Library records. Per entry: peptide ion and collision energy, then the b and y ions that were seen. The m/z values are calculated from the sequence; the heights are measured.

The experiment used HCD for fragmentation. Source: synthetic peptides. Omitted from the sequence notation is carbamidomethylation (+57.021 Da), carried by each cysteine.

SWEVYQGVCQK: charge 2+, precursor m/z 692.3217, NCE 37
147.113=8.00 [y1]; 274.119=100.00 [b2]; 275.171=9.00 [y2]; 403.161=37.01 [b3]; 435.202=58.01 [y3]
502.230=3.00 [b4]; 534.270=10.00 [y4]; 591.292=41.99 [y5]; 719.350=9.00 [y6]; 882.414=35.01 [y7]
981.482=16.00 [y8]; 1110.525=14.00 [y9]

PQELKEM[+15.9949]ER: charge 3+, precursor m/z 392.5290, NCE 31
175.119=58.74 [y1]; 226.119=74.61 [b2]; 304.162=33.33 [y2]; 354.671=44.43 [y5++]; 355.161=87.30 [b3]
363.195=7.93 [b6++]; 411.213=36.50 [y6++]; 451.197=44.43 [y3]; 468.245=23.80 [b4]; 475.734=14.28 [y7++]
539.763=15.87 [y8++]; 580.240=100.00 [y4]; 708.334=47.61 [y5]; 821.419=26.98 [y6]; 950.461=4.76 [y7]

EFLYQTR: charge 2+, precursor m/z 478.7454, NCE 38
175.119=24.00 [y1]; 276.167=22.00 [y2]; 277.118=11.00 [b2]; 284.148=1.00 [y4++]; 404.225=49.00 [y3]
567.289=100.00 [y4]; 680.373=56.98 [y5]; 827.441=3.00 [y6]

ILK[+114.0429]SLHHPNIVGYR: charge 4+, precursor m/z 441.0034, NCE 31
175.119=20.00 [y1]; 227.175=11.00 [b2]; 338.182=9.00 [y2]; 385.552=5.00 [b9+++]; 395.204=100.00 [y3]
409.730=11.00 [y7++]; 423.247=3.00 [b10+++]; 469.313=5.00 [b3]; 472.277=8.00 [b7++]; 478.259=6.00 [y8++]
494.272=46.00 [y4]; 512.279=6.00 [y12+++]; 520.804=3.00 [b8++]; 546.789=5.00 [y9++]; 549.974=8.00 [y13+++]
556.345=2.00 [b4]; 577.825=43.99 [b9++]; 603.331=5.00 [y10++]; 607.356=13.00 [y5]; 634.367=13.00 [b10++]
646.847=13.00 [y11++]; 669.429=2.00 [b5]; 721.399=10.00 [y6]; 767.916=2.00 [y12++]; 806.488=5.00 [b6]
818.452=22.00 [y7]; 943.547=5.00 [b7]; 955.511=6.00 [y8]

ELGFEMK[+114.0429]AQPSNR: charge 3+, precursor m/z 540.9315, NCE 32
175.119=4.00 [y1]; 237.127=9.00 [y4++]; 243.134=3.00 [b2]; 289.162=2.00 [y2]; 300.155=1.00 [b3]
376.194=8.00 [y3]; 457.744=3.00 [y7++]; 473.247=100.00 [y4]; 523.264=4.00 [y8++]; 601.305=13.00 [y5]
672.342=25.00 [y6]; 707.307=4.00 [b6]; 914.480=6.00 [y7]; 1045.521=3.00 [y8]